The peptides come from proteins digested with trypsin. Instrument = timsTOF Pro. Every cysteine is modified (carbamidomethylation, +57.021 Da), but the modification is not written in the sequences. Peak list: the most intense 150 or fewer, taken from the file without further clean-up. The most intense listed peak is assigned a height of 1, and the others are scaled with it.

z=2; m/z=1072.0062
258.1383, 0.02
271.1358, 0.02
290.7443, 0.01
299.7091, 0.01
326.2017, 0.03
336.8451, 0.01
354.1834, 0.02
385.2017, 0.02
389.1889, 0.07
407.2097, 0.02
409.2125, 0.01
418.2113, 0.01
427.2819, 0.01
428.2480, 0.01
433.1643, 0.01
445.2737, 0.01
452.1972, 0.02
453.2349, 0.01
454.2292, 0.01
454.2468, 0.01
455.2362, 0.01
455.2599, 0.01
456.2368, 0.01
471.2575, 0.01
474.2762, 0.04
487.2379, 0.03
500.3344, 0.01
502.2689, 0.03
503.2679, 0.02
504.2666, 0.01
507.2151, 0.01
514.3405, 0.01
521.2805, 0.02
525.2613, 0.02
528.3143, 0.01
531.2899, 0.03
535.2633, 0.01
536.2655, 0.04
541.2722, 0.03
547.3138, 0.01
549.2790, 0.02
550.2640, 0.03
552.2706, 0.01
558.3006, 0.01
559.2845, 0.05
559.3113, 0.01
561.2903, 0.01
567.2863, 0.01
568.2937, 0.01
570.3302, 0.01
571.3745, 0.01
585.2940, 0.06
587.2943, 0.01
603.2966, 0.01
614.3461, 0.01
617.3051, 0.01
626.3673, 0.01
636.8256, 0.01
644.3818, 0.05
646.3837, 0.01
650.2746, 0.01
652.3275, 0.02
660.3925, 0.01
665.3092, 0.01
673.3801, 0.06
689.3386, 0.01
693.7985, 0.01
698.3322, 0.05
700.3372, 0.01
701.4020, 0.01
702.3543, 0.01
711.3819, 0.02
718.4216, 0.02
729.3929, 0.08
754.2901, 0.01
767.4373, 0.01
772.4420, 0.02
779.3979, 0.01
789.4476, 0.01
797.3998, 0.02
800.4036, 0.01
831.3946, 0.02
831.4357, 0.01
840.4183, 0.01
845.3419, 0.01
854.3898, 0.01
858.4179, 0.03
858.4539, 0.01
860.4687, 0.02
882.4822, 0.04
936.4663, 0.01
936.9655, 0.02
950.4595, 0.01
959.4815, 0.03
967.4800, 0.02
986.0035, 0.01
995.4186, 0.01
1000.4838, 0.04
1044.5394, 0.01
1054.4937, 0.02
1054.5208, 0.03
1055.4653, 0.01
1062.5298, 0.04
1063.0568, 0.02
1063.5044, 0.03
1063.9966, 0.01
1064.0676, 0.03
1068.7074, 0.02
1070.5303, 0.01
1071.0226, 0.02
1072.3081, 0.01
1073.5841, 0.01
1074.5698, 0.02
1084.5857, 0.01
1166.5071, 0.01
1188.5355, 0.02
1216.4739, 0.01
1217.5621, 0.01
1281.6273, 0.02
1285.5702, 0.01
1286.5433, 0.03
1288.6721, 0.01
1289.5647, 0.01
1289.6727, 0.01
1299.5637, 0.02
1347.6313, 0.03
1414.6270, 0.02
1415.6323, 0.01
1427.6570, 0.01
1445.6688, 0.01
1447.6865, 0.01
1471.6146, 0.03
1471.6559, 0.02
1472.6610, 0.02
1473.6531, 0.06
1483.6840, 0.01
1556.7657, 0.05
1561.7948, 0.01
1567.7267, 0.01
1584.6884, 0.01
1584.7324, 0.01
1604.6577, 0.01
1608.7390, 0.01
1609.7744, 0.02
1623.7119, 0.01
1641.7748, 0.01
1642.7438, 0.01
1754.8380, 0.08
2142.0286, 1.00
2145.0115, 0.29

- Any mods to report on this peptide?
  The answer is no.

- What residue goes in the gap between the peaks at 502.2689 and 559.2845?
  The spacing of 57.0156 matches glycine (G), whose residue mass is 57.0215.

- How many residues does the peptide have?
  Peptide length = 19 residues.

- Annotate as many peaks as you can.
  407.2097 y3 +TMR
535.2633 y4 +Q
698.3322 y5 +Y
797.3998 y6 +V
1285.5702 y10
1414.6270 y11 +E
1471.6559 y12 +G
1584.7324 y13 +L
1641.7748 y14 +G
1754.8380 y15 +L
389.1889 b4
502.2689 b5 +L
559.2845 b6 +G
729.3929 b8 +LG
858.4539 b9 +E
959.4815 b10 +T
1217.5621 b12 +EE
1445.6688 b14 +EV
1608.7390 b15 +Y
779.3979 y6-H2O
1166.5071 y9-H2O
1567.7267 y13-NH3
1623.7119 y14-H2O
541.2722 b6-H2O
711.3819 b8-H2O
840.4183 b9-H2O
1427.6570 b14-H2O
474.2762 a5
701.4020 a8
1063.5044 precursor-NH3^2
503.2679 b5 iso1
1063.9966 precursor-NH3^2 iso1
1415.6323 y11 iso1
1472.6610 y12 iso1

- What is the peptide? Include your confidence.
  - SGIMLGLGETEEEVYQTMR (0.99)
Probable second peptide in the scan: GNVVTNPGDLMYYGIDATIK (2+), giving b5 471.2575, y5 547.3138, y6 660.3925, y14 1556.7657